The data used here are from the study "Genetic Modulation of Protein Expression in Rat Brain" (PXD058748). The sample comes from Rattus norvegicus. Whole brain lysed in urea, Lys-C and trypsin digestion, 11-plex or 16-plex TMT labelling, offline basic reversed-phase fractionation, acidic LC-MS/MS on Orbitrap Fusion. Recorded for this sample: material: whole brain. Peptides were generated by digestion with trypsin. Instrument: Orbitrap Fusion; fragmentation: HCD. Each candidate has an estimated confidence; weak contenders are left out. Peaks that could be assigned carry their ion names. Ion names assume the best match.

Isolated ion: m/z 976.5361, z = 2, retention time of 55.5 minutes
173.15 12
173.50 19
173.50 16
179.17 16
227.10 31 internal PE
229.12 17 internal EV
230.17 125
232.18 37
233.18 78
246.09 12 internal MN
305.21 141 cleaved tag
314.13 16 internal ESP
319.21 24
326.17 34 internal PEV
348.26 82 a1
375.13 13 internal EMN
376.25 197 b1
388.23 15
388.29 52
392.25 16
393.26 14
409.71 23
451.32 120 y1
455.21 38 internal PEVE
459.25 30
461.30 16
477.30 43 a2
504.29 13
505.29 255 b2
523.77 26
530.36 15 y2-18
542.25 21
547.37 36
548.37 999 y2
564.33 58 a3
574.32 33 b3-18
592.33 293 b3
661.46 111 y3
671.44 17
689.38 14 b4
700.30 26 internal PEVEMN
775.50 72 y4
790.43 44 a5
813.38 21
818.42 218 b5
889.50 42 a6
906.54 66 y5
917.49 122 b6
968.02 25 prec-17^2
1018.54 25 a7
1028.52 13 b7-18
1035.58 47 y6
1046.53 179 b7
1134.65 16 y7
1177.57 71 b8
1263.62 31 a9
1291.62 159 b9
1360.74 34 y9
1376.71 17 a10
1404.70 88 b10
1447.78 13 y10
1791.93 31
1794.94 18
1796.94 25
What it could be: {"[TMTpro]-AESPEVEMNLPK[TMTpro]": "confident, 99%"}
Modified residues: a TMTpro tag on the N-terminus and a TMTpro tag on K12
Elemental formula: C73[13C]14H144N16[15N]4O27S
Precursor mass error: -0.3 ppm
Intensity explained: 85%
Bond coverage: 11 of 11
Precursor neutral mass: 1951.058 Da